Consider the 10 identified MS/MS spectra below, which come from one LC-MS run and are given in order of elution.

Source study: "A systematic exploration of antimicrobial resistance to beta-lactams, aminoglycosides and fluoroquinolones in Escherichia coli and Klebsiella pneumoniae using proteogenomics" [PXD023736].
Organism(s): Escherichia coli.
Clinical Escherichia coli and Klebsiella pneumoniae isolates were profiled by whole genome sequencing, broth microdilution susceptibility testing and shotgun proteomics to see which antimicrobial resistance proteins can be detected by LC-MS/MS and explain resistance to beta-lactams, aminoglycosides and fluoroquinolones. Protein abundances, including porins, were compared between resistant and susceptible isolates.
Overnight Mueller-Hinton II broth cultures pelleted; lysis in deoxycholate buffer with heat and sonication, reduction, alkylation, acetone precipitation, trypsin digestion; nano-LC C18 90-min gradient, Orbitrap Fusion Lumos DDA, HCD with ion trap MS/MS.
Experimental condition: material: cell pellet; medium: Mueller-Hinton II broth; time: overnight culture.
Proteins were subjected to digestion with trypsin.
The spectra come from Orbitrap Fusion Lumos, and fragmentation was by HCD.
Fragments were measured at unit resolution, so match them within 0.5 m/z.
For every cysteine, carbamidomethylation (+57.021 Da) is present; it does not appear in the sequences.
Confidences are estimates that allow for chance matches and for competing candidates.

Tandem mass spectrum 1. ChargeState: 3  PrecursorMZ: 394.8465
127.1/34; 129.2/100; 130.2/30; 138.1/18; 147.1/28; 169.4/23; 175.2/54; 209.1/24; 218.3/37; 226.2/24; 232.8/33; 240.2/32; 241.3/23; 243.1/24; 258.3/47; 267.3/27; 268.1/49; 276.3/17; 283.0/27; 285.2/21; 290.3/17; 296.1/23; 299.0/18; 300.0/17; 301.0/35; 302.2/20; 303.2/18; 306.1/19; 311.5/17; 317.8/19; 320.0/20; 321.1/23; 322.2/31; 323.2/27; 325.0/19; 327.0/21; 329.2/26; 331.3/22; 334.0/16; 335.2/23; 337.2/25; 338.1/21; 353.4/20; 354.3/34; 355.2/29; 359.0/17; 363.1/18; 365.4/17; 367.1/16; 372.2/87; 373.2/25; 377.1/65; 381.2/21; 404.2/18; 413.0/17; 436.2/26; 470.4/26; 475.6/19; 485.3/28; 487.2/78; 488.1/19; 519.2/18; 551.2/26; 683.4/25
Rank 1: NKELM(ox)DNM(ox)R 99%
Modifications: oxidation on M5 and oxidation on M8 | Theoretical neutral mass: 1181.5169 Da | Share of listed intensity explained: 18% | Protein: Trigger factor (tig, P0A851)
Peak identities: y1 (175.2), y2 (322.2), y3 (436.2), y4 (551.2), y4²⁺ (276.3), b3 (372.2), b4 (485.3), b2 or b4²⁺ (243.1), b3 13C (373.2)

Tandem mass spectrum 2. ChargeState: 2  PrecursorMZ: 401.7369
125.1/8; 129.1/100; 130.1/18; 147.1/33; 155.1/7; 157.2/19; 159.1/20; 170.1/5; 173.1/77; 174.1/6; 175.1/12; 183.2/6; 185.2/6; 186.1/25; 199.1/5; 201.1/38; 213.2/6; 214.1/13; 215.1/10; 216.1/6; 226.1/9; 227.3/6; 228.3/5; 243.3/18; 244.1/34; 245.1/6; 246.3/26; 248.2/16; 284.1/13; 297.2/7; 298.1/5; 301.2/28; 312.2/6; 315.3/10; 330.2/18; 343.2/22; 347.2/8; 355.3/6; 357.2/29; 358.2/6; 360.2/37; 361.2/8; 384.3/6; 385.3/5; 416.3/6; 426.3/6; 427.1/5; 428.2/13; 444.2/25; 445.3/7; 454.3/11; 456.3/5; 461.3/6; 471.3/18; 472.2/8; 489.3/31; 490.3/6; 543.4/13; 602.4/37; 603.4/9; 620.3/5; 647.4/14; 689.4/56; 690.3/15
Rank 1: LSLENVK 99%
Modifications: none | Theoretical neutral mass: 801.4596 Da | Share of listed intensity explained: 49% | Protein: Putative reactive intermediate deaminase TdcF (tdcF, P0AGL2)
Peak identities: y1 (147.1), y2 (246.3), y3 (360.2), y4 (489.3), y5 (602.4), y6 (689.4), b2 (201.1), y1-H2O (129.1), y3-NH3 (343.2), y4-H2O (471.3), b2-H2O (183.2), a2 (173.1), y3 13C (361.2), y4 13C (490.3), y5 13C (603.4), y6 13C (690.3)

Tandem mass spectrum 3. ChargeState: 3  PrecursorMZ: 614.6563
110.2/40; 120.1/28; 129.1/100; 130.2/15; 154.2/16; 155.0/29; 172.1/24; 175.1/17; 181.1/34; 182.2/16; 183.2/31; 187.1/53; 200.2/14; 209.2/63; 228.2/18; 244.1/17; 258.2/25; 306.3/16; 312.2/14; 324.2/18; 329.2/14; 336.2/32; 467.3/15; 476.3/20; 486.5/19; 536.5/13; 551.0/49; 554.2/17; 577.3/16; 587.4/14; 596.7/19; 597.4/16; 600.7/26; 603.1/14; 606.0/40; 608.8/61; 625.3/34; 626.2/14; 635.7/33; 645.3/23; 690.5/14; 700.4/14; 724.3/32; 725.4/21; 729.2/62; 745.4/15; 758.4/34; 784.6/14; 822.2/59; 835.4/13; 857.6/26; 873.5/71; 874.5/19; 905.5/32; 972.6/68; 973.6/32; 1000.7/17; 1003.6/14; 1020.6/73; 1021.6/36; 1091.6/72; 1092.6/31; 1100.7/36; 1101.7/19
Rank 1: QAGEGEAVKVDLNRPMK 99%
Modifications: none | Theoretical neutral mass: 1840.9465 Da | Share of listed intensity explained: 46% | Protein: Fumarate hydratase class I, anaerobic (fumB, P14407)
Peak identities: y5 (645.3), y6 (758.4), y7 (873.5), y8 (972.6), y9 (1100.7), y9²⁺ (551.0), y10²⁺ (600.7), y11²⁺ (635.7), y12²⁺ (700.4), y13²⁺ (729.2), y15²⁺ (822.2), y16²⁺ (857.6), b2 (200.2), y14-H2O²⁺ (784.6), b6-H2O (554.2), b7-H2O (625.3), b10-H2O²⁺ (476.3), a2 (172.1), y1-H2O or b3²⁺ (129.1), precursor-H2O³⁺ (608.8), b7-H2O 13C (626.2), y7 13C (874.5), y8 13C (973.6), y9 13C (1101.7)

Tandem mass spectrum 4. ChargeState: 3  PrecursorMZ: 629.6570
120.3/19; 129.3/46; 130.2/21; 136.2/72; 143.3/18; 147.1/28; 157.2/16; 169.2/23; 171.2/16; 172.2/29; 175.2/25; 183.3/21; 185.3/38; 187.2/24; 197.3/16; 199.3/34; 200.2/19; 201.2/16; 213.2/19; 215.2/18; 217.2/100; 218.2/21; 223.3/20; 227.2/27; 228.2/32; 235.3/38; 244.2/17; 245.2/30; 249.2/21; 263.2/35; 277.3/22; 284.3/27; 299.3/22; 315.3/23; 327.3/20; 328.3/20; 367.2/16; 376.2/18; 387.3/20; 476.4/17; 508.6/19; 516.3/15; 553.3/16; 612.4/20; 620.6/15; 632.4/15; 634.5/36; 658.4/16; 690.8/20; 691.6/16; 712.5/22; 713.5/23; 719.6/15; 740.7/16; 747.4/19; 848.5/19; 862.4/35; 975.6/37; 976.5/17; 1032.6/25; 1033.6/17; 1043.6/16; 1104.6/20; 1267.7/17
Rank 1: MLYVIYAQDKADSLEK 99%
Modifications: none | Theoretical neutral mass: 1885.9496 Da | Share of listed intensity explained: 28% | Protein: Protein YciI (yciI, P0AB55)
Peak identities: y1 (147.1), y4 (476.4), y10 (1104.6), y10²⁺ (553.3), y11 (1267.7), y11²⁺ (634.5), y12²⁺ (690.8), b2 (245.2), y1-H2O (129.3), a2 (217.2), b15-H2O²⁺ or b15-NH3²⁺ (862.4), imm. Y (136.2)

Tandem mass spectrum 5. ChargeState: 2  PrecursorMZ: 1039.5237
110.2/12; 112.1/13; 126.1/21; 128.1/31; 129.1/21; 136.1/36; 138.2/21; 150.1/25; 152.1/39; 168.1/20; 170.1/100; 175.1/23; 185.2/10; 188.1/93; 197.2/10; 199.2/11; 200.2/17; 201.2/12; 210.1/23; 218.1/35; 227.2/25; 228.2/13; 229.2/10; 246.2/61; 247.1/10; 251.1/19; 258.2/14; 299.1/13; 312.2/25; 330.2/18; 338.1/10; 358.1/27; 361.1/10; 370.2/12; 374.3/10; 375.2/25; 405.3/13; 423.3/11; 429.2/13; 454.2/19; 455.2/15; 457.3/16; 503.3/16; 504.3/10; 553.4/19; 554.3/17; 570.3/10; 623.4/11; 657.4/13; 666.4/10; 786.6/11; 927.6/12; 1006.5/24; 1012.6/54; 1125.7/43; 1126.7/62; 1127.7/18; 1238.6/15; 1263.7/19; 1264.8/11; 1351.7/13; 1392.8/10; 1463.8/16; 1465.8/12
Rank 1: NMEQIAEHPLEENLAALR 90%
Modifications: none | Theoretical neutral mass: 2077.0262 Da | Share of listed intensity explained: 19% | Protein: NAD-dependent dihydropyrimidine dehydrogenase subunit PreA (preA, Q8X643)
Peak identities: y1 (175.1), y6 (657.4), y7 (786.6), y10 (1125.7), b2 (246.2), b3 (375.2), b4 (503.3), b3-NH3 (358.1), a2 (218.1), imm. H (110.2)

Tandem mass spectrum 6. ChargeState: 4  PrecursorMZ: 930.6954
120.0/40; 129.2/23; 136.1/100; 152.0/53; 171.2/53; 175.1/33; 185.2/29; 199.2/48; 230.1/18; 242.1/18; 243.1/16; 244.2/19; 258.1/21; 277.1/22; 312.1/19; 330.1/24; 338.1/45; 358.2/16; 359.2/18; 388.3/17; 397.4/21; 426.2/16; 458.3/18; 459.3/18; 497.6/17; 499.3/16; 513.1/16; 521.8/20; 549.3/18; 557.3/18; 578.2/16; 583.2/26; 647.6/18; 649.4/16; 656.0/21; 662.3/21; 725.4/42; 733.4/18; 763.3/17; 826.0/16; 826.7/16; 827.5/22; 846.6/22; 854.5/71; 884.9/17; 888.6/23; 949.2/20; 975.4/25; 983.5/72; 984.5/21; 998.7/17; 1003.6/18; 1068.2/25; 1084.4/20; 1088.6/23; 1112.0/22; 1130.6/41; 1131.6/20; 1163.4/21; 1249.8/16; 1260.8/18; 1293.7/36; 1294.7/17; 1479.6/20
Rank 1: VVMEKPLGTSLATSQEINDQVGEYFEECQVYR 90%
Modifications: only the fixed ones | Theoretical neutral mass: 3718.7495 Da | Share of listed intensity explained: 47% | Protein: Glucose-6-phosphate 1-dehydrogenase (zwf, Q8XCJ6)
Peak identities: y1 (175.1), y2 (338.1), y5 (725.4), y7 (983.5), y8 (1130.6), y9 (1293.7), y9²⁺ (647.6), y11 (1479.6), b2 (199.2), b3 (330.1), b10²⁺ (521.8), b3-H2O (312.1), b16-H2O²⁺ (827.5), b19-H2O²⁺ (998.7), a2 (171.2), y6 or b8 (854.5), imm. F (120.0), imm. Y (136.1), y7 13C (984.5), y8 13C (1131.6), y9 13C (1294.7)

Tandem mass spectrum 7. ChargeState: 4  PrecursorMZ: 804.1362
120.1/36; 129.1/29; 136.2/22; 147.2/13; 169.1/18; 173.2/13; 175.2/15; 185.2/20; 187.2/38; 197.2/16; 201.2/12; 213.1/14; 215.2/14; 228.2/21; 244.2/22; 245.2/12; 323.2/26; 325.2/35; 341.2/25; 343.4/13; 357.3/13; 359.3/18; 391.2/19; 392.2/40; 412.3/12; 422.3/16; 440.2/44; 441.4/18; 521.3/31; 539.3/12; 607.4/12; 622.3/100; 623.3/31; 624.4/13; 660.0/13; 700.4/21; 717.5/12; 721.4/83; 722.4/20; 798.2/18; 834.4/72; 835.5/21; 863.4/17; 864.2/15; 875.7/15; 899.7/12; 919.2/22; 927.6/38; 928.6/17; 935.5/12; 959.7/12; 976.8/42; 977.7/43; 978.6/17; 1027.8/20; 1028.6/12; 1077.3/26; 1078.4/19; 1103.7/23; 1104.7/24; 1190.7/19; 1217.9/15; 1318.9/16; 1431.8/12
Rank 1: AGVPVQDMEMWQFHPTGIAGAGVLVTEGCR 90%
Modifications: only the fixed ones | Theoretical neutral mass: 3212.5205 Da | Share of listed intensity explained: 48% | Protein: Succinate dehydrogenase flavoprotein subunit (sdhA, P0AC43)
Peak identities: y1 (175.2), y3 (392.2), y4 (521.3), y5 (622.3), y6 (721.4), y7 (834.4), b2 (129.1), b3 (228.2), b4 (325.2), b9 (927.6), b20²⁺ (1077.3), b23²⁺ (1190.7), y19-H2O²⁺ (976.8), b16-H2O²⁺ (919.2), b21-H2O²⁺ (1103.7), imm. F (120.1), y5 13C (623.3), y6 13C (722.4), y7 13C (835.5), b9 13C (928.6)

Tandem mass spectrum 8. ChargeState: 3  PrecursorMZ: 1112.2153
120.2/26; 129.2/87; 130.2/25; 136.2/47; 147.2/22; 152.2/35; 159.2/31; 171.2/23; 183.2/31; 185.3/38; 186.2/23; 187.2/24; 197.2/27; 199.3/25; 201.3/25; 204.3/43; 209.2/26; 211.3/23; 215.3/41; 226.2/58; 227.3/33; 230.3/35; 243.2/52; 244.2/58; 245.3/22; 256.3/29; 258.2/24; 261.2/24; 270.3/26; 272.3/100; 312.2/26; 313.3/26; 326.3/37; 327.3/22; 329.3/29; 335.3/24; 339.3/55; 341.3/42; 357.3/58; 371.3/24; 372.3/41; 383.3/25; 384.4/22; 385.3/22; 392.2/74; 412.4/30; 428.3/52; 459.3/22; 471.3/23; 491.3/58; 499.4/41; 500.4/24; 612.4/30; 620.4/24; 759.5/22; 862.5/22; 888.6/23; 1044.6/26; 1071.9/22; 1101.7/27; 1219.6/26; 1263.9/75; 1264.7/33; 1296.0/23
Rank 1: DKLAAITDWTAENVHHAIQATADELEVGMGK 90%
Modifications: none | Theoretical neutral mass: 3333.6300 Da | Share of listed intensity explained: 36% | Protein: Glutamate--tRNA ligase (gltX, Q8XBN2)
Peak identities: y1 (147.2), y2 (204.3), y3 (335.3), y4 (392.2), y5 (491.3), y6 (620.4), y8 (862.5), b2 (244.2), b3 (357.3), b4 (428.3), b5 (499.4), b6 (612.4), b29³⁺ (1044.6), y1-H2O (129.2), y2-NH3 (187.2), y21-H2O²⁺ (1101.7), b3-H2O (339.3), a3 (329.3), a5 (471.3), imm. W (159.2)

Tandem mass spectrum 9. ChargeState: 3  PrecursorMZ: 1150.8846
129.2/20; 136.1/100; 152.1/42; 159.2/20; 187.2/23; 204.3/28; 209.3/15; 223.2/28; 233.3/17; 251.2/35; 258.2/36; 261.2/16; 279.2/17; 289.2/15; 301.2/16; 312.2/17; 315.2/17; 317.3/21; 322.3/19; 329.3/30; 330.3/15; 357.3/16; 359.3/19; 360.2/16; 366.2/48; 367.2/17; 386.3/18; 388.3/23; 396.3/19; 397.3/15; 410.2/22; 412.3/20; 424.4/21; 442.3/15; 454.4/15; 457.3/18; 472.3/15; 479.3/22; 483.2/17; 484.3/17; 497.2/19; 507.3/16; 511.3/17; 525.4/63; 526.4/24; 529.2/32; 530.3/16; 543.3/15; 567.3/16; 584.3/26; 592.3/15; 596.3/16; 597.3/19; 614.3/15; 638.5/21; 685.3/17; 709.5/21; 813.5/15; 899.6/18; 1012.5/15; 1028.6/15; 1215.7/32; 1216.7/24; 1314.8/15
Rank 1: YSYDMLGEAALTAADAQAYMVSYQQAIHAIGK 90%
Modifications: none | Theoretical neutral mass: 3449.6272 Da | Share of listed intensity explained: 41% | Protein: Bifunctional protein PutA (putA, P09546)
Peak identities: y2 (204.3), y3 (317.3), y3²⁺ (159.2), y4 (388.3), y5 (525.4), y6 (638.5), y7 (709.5), y11 (1215.7), y12 (1314.8), b2 (251.2), b4 (529.2), y1-H2O (129.2), b3-H2O (396.3), b4-H2O (511.3), b16-H2O²⁺ (813.5), a2 (223.2), a3 (386.3), imm. Y (136.1), y5 13C (526.4), y11 13C (1216.7)

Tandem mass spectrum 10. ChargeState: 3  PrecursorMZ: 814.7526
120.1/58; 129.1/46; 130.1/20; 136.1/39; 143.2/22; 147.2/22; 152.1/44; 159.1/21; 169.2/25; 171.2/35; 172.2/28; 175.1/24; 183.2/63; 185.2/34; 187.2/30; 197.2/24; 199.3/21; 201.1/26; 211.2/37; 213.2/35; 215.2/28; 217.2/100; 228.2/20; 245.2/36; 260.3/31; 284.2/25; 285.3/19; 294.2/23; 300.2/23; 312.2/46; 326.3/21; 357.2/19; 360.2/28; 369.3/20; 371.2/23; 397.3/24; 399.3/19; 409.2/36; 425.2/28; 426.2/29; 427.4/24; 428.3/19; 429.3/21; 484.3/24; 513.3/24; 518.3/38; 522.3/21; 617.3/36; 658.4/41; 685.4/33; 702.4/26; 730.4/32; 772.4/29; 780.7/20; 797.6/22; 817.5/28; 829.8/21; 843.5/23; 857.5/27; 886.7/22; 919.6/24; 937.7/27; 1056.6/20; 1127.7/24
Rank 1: MLDPLTIVDM(ox)AVAHFSPVNDLK 99%
Modifications: oxidation on M10 | Theoretical neutral mass: 2441.2335 Da | Share of listed intensity explained: 29% | Protein: Coenzyme A biosynthesis bifunctional protein CoaBC (coaBC, P0ABQ0)
Peak identities: y1 (147.2), y2 (260.3), y6 (685.4), y7 (772.4), y8 (919.6), y9 (1056.6), y10 (1127.7), y14²⁺ (780.7), y16²⁺ (886.7), b3 (360.2), b12²⁺ (658.4), y1-H2O (129.1), y3-H2O (357.2), a2 (217.2), b2 or y4²⁺ (245.2), imm. F (120.1)